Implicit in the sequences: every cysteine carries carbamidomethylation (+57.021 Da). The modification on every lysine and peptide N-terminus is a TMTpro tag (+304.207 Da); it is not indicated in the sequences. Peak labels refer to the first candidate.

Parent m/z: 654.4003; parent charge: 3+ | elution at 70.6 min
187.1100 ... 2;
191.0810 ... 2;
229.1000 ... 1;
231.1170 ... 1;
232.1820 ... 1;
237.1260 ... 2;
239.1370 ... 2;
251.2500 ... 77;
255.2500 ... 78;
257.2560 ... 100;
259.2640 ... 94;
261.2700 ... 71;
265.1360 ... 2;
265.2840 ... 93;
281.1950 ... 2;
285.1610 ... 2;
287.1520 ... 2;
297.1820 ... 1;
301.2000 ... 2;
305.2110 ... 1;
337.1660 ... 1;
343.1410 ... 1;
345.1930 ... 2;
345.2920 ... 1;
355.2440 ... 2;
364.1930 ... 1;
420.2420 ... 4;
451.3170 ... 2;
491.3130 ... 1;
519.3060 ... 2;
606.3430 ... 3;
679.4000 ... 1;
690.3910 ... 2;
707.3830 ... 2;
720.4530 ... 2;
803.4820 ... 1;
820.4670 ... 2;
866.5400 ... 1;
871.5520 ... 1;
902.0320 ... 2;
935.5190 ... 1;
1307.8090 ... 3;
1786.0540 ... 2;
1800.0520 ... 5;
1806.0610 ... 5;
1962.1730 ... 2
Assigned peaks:
420.2420,b1
606.3430,b3
707.3830,b4
519.3060,b2
451.3170,y1
820.4670,b5
305.2110,cleaved tag
491.3130,a2
Candidate: DVSTLNSGKK (confidence 90%)
Modified residues: only the fixed ones
Chemical formula: C67[13C]21H152N16[15N]6O26
Calculated monoisotopic mass: 1960.1775 Da
Precursor error: +0.8 ppm
Backbone bonds with an ion: 6 of 9
Source protein: Dolichyl-diphosphooligosaccharide--protein glycosyltransferase subunit 1 (Rpn1, G3HID0)
Residues: 510-519
Organism: Cricetulus griseus
Order not fixed by the main ion series: N6-K9

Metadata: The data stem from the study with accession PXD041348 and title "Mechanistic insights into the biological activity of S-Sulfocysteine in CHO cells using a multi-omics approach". Derived from Cricetulus griseus. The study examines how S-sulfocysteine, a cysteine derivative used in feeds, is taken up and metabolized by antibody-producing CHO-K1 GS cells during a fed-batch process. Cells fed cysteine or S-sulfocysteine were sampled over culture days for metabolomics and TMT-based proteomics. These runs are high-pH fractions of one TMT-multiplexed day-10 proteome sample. Cell pellets lysed in RIPA, reduced/alkylated, on-bead trypsin digestion (KingFisher), TMTpro 16plex labeling, mixed, high-pH reversed-phase fractionation; nanoLC on Aurora C18 column with timsTOF Pro in DDA-PASEF positive mode. Experimental condition: run type: fraction series; strain: CHO-K1 GS; material: cells; extract: tryptic peptides, high pH reversed-phase fraction; fraction: fraction 3. For digestion, trypsin was used. Acquisition instrument: timsTOF Pro.